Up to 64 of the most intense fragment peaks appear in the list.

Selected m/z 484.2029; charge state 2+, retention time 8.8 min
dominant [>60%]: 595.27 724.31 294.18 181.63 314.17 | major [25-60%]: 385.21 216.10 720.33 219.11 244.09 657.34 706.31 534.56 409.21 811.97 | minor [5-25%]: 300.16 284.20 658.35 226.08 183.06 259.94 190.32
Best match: NEEGEDFK
ID confidence: 99%
PTMs: none | Elemental formula: C40H58N10O18 | Calculated mass: 966.3931 Da | Backbone bonds with an ion: 4 of 7 | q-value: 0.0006
Ion assignments: {"y5": 595.27, "y6": 724.31, "y2": 294.18, "a2": 216.10, "b2": 244.09, "y3": 409.21, "b2-H2O": 226.08}

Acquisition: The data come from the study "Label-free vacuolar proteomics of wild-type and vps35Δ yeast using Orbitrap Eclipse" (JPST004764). Origin (species): Saccharomyces cerevisiae. Sample conditions: strain: BY4741; material: isolated vacuoles; genotype: vps35 deletion; time: stationary phase. Digestion: trypsin. Spectra from Orbitrap Eclipse, fragmentation method HCD.